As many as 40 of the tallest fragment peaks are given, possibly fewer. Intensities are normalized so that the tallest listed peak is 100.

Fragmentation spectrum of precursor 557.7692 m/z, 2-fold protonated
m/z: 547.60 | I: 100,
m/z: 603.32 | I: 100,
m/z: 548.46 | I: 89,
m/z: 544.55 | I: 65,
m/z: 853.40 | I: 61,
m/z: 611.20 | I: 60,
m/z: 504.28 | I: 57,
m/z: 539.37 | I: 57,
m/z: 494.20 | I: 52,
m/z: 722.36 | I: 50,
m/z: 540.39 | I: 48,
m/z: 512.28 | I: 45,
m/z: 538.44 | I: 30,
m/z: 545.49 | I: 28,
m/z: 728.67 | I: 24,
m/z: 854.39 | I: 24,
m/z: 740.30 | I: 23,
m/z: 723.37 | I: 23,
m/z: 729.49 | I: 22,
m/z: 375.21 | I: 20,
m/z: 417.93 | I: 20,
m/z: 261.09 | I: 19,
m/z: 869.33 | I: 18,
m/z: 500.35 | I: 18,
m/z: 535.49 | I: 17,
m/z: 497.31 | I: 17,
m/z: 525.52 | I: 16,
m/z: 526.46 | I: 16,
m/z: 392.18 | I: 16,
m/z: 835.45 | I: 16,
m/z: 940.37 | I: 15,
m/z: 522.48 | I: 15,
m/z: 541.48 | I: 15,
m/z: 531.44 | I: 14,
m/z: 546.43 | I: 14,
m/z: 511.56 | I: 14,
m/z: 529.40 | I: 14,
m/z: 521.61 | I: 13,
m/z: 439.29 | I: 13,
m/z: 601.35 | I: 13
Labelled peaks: y5 603.32, b6 611.20, y4 504.28, b5-H2O 494.20, b7-H2O 722.36, b5 512.28, b7 740.30, y3 375.21, b8 869.33, b9 940.37
Putative IDs:
- (-17.03)-QAESIVEEAR	0.99
Chemical formula: C46H75N13O19
Theoretical neutral mass: 1113.5302 Da
Matched intensity: 34%
Bonds covered: 5 of 9
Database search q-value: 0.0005
Order taken from the database: Q1-I5

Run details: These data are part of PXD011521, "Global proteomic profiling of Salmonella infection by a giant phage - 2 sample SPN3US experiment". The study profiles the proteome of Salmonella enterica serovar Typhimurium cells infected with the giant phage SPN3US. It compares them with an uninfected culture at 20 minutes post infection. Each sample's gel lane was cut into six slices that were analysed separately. Digestion: trypsin. Instrument: LTQ Orbitrap Velos. Low-resolution MS/MS; allow 0.5 m/z on fragment masses.